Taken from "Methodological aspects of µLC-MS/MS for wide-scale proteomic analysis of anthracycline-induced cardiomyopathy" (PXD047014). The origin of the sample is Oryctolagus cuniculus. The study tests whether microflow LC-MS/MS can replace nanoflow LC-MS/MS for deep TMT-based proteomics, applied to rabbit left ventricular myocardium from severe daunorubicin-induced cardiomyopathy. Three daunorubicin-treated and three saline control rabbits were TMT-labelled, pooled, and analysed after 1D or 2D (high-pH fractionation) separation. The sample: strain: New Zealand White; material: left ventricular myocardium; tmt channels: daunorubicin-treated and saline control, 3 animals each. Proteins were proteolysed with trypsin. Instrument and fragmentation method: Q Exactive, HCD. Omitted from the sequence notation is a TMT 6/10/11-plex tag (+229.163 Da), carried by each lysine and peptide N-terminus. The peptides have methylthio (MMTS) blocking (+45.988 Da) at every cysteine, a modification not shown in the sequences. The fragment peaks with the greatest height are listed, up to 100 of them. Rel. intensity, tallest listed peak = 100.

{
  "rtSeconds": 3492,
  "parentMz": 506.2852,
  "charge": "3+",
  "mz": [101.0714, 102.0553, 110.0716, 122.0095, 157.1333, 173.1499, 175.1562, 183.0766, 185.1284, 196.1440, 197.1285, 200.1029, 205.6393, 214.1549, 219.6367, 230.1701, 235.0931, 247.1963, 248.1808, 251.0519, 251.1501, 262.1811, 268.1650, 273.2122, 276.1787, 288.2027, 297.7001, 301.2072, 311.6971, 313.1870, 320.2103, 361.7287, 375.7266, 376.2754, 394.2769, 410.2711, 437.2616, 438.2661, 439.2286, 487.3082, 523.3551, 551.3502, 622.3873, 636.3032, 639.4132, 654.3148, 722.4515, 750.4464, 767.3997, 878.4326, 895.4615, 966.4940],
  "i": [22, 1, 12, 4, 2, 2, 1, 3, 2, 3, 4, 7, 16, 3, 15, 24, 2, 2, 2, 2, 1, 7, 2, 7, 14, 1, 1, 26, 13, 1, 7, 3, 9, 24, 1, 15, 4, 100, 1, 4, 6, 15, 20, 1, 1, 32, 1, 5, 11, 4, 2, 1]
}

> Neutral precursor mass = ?
Result 1515.834 Da; calc: (m/z − 1.00728) × 3.

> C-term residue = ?
Lysine, symbol K.

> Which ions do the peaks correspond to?
101.07 (Q immonium), 102.06 (E immonium), 110.07 (H immonium), 157.13 (IA-CO internal), 185.13 (IA internal), 200.10 (AQ internal), 219.64 (b2²⁺), 230.17 (tag ion), 251.15 (HI internal), 273.21 (a1), 276.18 (b3²⁺), 301.21 (b1), 311.70 (b4²⁺), 313.19 (IAQ internal), 375.73 (b5²⁺), 376.28 (y1), 410.27 (a2), 438.27 (b2), 439.23 (y5-H2O²⁺), 487.31 (y2-H2O), 523.36 (a3), 551.35 (b3), 622.39 (b4), 636.30 (y3-H2O), 654.31 (y3), 722.45 (a5), 750.45 (b5), 767.40 (y4), 878.43 (y5-NH3), 895.46 (y5), 966.49 (y6)

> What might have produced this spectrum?
1. AHIAQLCEK 99%

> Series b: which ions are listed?
b1, b2, b3, b4 and b5.

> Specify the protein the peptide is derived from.
Clathrin heavy chain (CLTC, A0A5F9DCD4), residues 611 to 619.